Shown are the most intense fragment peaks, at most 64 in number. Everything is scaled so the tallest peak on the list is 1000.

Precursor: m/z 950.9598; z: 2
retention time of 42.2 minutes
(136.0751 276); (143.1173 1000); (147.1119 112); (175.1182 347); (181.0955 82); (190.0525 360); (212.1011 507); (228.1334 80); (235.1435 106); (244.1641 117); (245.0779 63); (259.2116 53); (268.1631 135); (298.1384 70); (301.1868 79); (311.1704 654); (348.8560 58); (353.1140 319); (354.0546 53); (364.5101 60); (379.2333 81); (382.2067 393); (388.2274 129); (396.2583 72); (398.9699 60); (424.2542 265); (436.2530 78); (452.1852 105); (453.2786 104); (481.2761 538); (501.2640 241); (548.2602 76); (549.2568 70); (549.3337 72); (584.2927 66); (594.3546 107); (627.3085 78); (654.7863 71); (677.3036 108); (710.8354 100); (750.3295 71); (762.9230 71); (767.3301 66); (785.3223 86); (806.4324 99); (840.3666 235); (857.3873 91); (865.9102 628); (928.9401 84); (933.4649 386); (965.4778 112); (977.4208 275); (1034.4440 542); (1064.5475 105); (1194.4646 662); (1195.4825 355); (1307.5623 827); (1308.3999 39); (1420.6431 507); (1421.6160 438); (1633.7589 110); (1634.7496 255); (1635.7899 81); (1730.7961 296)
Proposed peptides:
#1 [Carbamidomethyl]-IPNVILC[Carbamidomethyl]GHYEC[Carbamidomethyl]GGVR (85%)
Elemental formula: C81H129N25O24S2; Calculated mass: 1899.9084 Da; Backbone bonds with an ion: 13 of 15; Protein match: Carbonic anhydrase (ptca2, Q5W8G5); Location: 137-152; Protein's organism: Phaeodactylum tricornutum; Order not shown by the fragments: G13-V15
Peak annotations: 136.08 = immonium Y, 143.12 = a1, 175.12 = y1, 212.10 = int PN, 268.16 = b2, 311.17 = int PNV, 382.21 = b3, 388.23 = y4, 424.25 = int PNVI, 453.28 = a4, 481.28 = b4, 548.26 = y5, 594.35 = b5, 677.30 = y6, 710.84 = y12 2+, 840.37 = y7, 857.39 = y15-NH3 2+, 865.91 = y15 2+, 977.42 = y8, 1034.44 = y9, 1194.46 = y10, 1307.56 = y11, 1420.64 = y12, 1633.76 = y14, 1730.80 = y15

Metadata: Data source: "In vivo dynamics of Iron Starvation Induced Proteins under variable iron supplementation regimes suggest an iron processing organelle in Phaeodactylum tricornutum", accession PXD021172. Sample from Phaeodactylum tricornutum. Digestion was done with trypsin. MS used: Q Exactive Plus.